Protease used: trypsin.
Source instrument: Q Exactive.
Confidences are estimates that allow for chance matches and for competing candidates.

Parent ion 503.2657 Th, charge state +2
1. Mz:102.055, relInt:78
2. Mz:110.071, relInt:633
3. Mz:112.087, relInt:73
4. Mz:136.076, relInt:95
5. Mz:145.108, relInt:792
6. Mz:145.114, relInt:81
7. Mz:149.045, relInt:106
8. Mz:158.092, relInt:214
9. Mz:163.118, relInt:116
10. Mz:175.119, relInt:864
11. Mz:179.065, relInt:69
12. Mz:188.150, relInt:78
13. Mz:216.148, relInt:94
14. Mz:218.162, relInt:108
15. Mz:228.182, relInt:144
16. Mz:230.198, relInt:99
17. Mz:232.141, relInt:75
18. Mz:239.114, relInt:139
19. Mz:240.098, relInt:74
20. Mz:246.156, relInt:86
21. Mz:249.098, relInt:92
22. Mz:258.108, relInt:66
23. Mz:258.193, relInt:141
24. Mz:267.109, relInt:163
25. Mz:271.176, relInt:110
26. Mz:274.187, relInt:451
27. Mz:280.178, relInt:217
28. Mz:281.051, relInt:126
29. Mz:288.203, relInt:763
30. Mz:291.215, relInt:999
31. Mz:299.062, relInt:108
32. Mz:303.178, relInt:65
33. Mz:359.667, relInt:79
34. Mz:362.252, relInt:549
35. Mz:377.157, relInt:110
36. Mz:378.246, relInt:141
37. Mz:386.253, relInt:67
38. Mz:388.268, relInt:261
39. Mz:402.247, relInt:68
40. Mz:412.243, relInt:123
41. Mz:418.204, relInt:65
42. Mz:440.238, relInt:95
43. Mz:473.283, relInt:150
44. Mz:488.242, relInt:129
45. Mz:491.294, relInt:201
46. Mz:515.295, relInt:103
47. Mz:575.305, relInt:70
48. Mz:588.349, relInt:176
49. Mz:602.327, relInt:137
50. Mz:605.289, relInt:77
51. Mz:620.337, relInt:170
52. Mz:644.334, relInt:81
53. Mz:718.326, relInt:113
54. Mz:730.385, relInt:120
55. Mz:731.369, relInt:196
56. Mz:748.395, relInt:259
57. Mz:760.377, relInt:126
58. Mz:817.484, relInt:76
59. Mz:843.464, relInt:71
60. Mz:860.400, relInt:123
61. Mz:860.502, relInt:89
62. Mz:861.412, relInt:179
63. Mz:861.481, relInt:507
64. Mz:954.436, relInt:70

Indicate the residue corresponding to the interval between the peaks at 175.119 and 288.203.
That is a gap of 113.084, so it matches leucine or isoleucine (L/I) (residue mass 113.084).

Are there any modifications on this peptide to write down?
Yes, this peptide has an iTRAQ 4-plex tag on the N-terminus.

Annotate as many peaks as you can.
110.07 is immonium H, 112.09 is immonium R-17, 136.08 is immonium Y, 145.11 is whole tag, 158.09 is y1-17, 175.12 is y1, 218.16 is a1, 246.16 is b1, 271.18 is y2-17, 288.20 is y2, 303.18 is b2, 359.67 is b5^2+, 412.24 is a3, 440.24 is b3, 718.33 is b5, 760.38 is y6

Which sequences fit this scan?
[+144.1021]-TGHYDLR [probable]

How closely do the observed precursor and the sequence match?
The error is +0.7 ppm, given a calculated m/z of 503.2653.

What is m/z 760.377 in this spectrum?
The identity of the m/z 760.377 peak is y6: the last 6 residues (GHYDLR), charge 1+.

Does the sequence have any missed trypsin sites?
None present.